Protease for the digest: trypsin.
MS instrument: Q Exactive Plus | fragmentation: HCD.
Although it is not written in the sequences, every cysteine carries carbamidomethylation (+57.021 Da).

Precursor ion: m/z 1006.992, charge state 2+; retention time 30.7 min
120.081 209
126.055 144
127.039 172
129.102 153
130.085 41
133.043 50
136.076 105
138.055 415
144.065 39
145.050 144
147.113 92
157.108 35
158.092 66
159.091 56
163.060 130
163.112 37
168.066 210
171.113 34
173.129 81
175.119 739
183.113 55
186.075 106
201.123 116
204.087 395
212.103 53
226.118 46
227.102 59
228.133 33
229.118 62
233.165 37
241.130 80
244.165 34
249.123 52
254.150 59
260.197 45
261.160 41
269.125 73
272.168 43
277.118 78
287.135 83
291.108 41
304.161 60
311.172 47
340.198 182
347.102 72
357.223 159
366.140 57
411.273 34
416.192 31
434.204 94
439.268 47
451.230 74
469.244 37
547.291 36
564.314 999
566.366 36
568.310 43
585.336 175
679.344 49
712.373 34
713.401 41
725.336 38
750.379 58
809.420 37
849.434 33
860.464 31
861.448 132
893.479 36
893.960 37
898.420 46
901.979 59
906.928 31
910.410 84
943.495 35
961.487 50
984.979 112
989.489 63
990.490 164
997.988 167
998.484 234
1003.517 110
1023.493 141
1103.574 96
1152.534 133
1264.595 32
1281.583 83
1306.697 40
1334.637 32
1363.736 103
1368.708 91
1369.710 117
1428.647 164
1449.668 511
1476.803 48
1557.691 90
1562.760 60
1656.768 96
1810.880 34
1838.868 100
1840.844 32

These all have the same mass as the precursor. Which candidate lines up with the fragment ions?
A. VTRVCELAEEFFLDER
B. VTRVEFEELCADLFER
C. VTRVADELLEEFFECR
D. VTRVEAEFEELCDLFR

Choice B (VTRVEFEELCADLFER). How many b and y ions does each candidate match? 10 for A, 25 for B, 7 for C and 9 for D.

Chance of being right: 99%
Identified fragments: y1+ (175.119); y2+ (304.161); y3+ (451.230); y4+ (564.314); y5+ (679.344); y6+ (750.379); y7+ (910.410); y8+ (1023.493); y9+ (1152.534); y10+ (1281.583); y11+ (1428.647); y12+ (1557.691); y13+ (1656.768); y14++ (906.928); b2+ (201.123); b3+ (357.223); b5+ (585.336); b7+ (861.448); b8+ (990.490); b9+ (1103.574); b11+ (1334.637); b12+ (1449.668); b12++ (725.336); b13+ (1562.760); b15+ (1838.868); y1-H2O+ (157.108); y1-NH3+ (158.092); y2-NH3+ (287.135); y3-NH3+ (434.204); y4-NH3+ (547.291); y14-NH3++ (898.420); b2-H2O+ (183.113); b3-NH3+ (340.198); b4-NH3+ (439.268); b5-NH3+ (568.310); a2+ (173.129); a15+ (1810.880); prec-H2O++ (997.988); prec-NH3++ (998.484); VE internal (229.118); LF-CO internal (233.165); EF-CO internal (249.123); LF internal (261.160); EF internal (277.118); CAD internal (347.102); imm(F) (120.081); imm(C(cam)) (133.043)